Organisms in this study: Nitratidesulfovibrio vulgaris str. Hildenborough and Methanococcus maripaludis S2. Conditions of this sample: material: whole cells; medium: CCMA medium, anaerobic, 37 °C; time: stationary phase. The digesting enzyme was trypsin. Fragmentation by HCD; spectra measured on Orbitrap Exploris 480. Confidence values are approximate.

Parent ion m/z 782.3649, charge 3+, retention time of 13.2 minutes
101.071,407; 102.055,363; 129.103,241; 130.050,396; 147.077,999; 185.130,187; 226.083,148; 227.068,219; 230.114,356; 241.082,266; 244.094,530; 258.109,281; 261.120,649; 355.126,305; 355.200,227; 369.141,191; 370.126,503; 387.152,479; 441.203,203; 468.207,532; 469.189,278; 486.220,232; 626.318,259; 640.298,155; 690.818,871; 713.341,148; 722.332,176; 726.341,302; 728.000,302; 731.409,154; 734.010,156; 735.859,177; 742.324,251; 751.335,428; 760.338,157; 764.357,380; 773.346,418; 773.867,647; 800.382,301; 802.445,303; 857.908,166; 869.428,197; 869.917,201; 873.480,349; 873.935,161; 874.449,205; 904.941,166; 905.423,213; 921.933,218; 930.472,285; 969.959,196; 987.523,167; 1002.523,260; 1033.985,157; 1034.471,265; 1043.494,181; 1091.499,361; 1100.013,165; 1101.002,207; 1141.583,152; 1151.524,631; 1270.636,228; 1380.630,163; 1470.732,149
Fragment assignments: y(1) +Q (147.077), y(2) +N (261.120), b(2) +QE (258.109), b(3) +E (387.152), b(4) +V (486.220), b(20)++ (1100.013), y(1)-NH3 (130.050), y(2)-NH3 (244.094), b(2)-NH3 (241.082), b(3)-H2O (369.141), b(3)-NH3 (370.126), b(4)-H2O (468.207), b(16)-H2O++ (869.428), b(16)-NH3++ (869.917), b(17)-H2O++ (904.941), b(17)-NH3++ (905.423), b(18)-NH3++ (969.959), b(19)-H2O++ (1033.985), b(19)-NH3++ (1034.471), b(20)-NH3++ (1091.499), a(1) (101.071), a(2) (230.114), internal PEK (355.200), internal PEKAAE (626.318), imm(E) (102.055)
ID: QEEVPEKAAESSKNVEAEENQ
Confidence: probable, 90%
Mods: none
Formula: C95H153N27O42
Calculated monoisotopic mass: 2344.0666 Da
Precursor mass error: +2.7 ppm
Matched intensity: 45%
Backbone bonds with an ion: 5 of 20
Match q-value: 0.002
Protein match: Probable transcription termination protein NusA (nusA, Q6LXI5)
Location: 153-173
Stretches of unproven order: Q1-E2, P5-E19